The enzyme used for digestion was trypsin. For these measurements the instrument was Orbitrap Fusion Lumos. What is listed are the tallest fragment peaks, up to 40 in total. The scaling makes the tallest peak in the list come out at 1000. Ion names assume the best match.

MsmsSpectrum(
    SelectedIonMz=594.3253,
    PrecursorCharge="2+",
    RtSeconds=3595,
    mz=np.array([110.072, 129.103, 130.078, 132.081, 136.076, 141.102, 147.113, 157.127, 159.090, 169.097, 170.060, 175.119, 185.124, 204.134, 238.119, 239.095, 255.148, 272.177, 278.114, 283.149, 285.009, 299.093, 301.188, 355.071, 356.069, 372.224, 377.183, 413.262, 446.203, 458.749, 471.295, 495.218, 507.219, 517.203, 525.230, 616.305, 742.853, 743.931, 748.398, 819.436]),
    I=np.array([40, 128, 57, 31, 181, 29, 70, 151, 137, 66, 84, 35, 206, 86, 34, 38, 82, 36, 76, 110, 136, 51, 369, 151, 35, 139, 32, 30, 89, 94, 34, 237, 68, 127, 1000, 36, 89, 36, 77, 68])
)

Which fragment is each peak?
{"y1": 147.11, "y2": 204.13, "y3": 301.19, "y4": 372.22, "y5": 471.30, "y7": 748.40, "y8": 819.44, "y9++": 458.75, "y1-H2O": 129.10, "int(NYV)": 377.18, "int(PANY)": 446.20, "int(PANYVA)": 616.31, "Y immonium": 136.08}

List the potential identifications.
IASPANYVAPGK (prob. 0.99)

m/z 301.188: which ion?
m/z 301.188 corresponds to y3, i.e. the last 3 residues (PGK), charge 1+.

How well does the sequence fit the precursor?
Error in ppm: +1.2 (calculated m/z 594.3246).